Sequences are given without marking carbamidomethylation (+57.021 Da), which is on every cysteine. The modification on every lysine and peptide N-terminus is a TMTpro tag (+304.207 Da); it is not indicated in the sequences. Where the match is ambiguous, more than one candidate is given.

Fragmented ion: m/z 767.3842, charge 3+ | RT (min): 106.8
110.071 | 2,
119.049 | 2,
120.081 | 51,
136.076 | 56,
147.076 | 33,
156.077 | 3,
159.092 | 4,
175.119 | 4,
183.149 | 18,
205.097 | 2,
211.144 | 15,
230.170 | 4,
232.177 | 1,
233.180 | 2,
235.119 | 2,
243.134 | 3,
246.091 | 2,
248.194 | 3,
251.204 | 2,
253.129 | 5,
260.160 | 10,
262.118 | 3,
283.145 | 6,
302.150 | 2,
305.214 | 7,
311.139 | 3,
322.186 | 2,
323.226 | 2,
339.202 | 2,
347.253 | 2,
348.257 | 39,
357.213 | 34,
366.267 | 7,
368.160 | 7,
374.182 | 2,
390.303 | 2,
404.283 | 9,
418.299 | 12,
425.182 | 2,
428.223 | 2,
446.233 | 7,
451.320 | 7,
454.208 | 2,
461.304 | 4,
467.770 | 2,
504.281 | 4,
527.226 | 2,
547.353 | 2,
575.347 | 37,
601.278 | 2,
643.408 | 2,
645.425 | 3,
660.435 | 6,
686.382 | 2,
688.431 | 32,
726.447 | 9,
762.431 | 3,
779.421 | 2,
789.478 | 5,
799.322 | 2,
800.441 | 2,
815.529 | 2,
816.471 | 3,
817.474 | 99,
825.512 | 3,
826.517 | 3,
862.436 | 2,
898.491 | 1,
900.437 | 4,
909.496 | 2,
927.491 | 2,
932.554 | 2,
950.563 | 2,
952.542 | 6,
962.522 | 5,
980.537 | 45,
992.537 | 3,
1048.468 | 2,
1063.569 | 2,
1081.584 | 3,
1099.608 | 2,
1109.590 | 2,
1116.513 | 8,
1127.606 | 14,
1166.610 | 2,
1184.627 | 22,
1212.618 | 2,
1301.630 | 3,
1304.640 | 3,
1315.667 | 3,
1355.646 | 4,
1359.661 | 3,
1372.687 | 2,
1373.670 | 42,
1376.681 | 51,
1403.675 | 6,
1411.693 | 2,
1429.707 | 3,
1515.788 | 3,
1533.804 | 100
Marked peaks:
147.076	y1 +Q
260.160	y2 +L
357.213	y3 +P
504.281	y4 +F
1116.513	y10
404.283	b1 +V
461.304	b2 +G
575.347	b3 +N
688.431	b4 +I
817.474	b5 +E
980.537	b6 +Y
1127.606	b7 +F
1184.627	b8 +G
1315.667	b9 +M
1372.687	b10 +G
1429.707	b11 +G
243.134	y2-NH3
339.202	y3-H2O
800.441	b5-NH3
962.522	b6-H2O
1109.590	b7-H2O
1166.610	b8-H2O
1411.693	b11-H2O
547.353	a3
660.435	a4
789.478	a5
952.542	a6
1099.608	a7
183.149	int(PL-CO)
205.097	int(FG)
211.144	int(PL)
246.091	int(GMG)
262.118	int(GGF)
283.145	int(YF-CO)
302.150	int(GFP)
311.139	int(YF)
368.160	int(YFG)
425.182	int(GGFY)
120.081	F immonium
136.076	Y immonium
305.214	tag ion
Hits:
1. VGNIEYFGMGGFYGFPLQ, probability 99%
Elemental formula: C104[13C]7H155N21[15N]2O28S | Monoisotopic mass: 2299.1308 Da | Error: -0.0 ppm | Bonds covered: 15 of 17 | Source protein: Sodium/potassium-transporting ATPase subunit beta-1 (Atp1b1, P07340) | Precursor neutral mass: 2299.131 Da | Specificity: one end was not made by the enzyme | Order not shown by the fragments: F12-G14

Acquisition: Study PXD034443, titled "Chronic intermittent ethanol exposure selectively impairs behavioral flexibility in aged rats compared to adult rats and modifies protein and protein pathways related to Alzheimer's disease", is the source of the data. The biological source of the sample is Rattus norvegicus. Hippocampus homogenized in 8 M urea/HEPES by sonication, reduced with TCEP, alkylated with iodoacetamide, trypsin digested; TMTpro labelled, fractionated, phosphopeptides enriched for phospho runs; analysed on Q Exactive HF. Sample conditions: material: hippocampus; time: aged (70 weeks old at start); tmt mix: ethanol gavage and water gavage rats; fraction: 14. The proteins had been digested by trypsin. The data come from Q Exactive HF.